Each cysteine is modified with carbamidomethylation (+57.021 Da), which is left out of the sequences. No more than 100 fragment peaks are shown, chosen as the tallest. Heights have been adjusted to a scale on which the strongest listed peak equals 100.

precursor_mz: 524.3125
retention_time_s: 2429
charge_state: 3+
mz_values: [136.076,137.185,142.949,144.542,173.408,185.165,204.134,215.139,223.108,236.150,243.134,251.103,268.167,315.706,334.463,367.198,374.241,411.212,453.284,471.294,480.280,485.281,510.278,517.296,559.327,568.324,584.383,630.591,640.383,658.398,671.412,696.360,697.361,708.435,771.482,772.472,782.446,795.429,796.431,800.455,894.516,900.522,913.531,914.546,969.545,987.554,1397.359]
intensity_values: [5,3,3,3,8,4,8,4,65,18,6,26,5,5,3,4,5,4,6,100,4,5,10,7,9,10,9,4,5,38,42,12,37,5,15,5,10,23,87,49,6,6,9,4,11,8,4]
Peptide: MKVLSVLESLPGIGK, confident
Modifications: none; Theoretical neutral mass: 1569.9164 Da; Error: -0.5 ppm; Explained intensity: 50%; Bonds covered: 8 of 14; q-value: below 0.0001; Species: Ferrimicrobium acidiphilum; Measured neutral mass: 1569.916 Da; Stretches of unproven order: M1-S5, G12-I13, G14-K15
Annotation: 204.134 y2, 215.139 internal LE-CO, 236.150 y5²⁺, 243.134 internal LE, 268.167 internal LPG, 374.241 y4, 471.294 y5, 485.281 b9-H2O²⁺, 559.327 b5, 584.383 y6, 640.383 b6-H2O, 658.398 b6, 671.412 y7, 771.482 b7, 782.446 y8-H2O, 800.455 y8, 900.522 b8, 913.531 y9, 969.545 b9-H2O, 987.554 b9
Probably co-isolated: SYVESIGYK [z=2] - 251.103 b2, 367.198 y3, 480.280 y4, 696.360 y6, 795.429 y7

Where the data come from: Sample organism: Ferrimicrobium acidiphilum DSM 19497. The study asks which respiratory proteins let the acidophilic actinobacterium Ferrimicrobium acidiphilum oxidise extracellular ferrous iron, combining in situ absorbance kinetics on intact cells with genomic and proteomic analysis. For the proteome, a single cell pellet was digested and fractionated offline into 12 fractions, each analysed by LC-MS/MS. Recorded for this sample: strain: DSM 19497; material: cells. Protein digestion was performed with trypsin. MS2 spectra: HCD, acquired on Orbitrap Fusion.